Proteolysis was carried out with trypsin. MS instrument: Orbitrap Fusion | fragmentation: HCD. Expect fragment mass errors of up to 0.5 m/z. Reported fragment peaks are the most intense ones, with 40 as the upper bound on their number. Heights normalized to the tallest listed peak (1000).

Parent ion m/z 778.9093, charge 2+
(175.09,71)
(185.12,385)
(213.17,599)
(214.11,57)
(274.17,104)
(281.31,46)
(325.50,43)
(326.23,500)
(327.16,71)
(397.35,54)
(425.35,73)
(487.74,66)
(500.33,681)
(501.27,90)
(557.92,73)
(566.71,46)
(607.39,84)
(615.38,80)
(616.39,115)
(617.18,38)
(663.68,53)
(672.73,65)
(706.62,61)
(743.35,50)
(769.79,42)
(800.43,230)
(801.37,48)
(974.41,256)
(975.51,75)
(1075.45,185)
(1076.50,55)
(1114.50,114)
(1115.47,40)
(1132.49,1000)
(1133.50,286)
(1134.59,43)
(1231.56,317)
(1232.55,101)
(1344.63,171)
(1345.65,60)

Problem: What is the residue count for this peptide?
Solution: Peptide length = 14 residues.

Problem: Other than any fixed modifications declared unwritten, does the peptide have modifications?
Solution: Yes, this peptide has propionamide on C7.

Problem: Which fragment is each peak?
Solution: 175.09 y1+ | 274.17 y2+ | 500.33 y4+ | 615.38 y5+ | 743.35 y6+ | 800.43 y7+ | 974.41 y8+ | 487.74 y8++ | 1075.45 y9+ | 1132.49 y10+ | 566.71 y10++ | 1231.56 y11+ | 616.39 y11++ | 1344.63 y12+ | 672.73 y12++ | 213.17 b2+ | 326.23 b3+ | 425.35 b4+ | 1114.50 y10-H2O+ | 557.92 y10-H2O++ | 607.39 y11-H2O++ | 185.12 a2+ | 397.35 a4+ | 501.27 y4+ isotope | 801.37 y7+ isotope | 975.51 y8+ isotope | 1076.50 y9+ isotope | 1133.50 y10+ isotope | 1232.55 y11+ isotope | 1345.65 y12+ isotope

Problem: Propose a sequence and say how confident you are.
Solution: VILVGTC[Propionamide]GQDPEVR
Match confidence: high
Not ruled out: n/a

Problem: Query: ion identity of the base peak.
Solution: m/z 1132.49 is due to y10+, that is, the last 10 residues (GTCGQDPEVR), charge 1+.

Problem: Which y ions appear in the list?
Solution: y1, y2, y4, y5, y6, y7, y8, y9, y10, y11 and y12.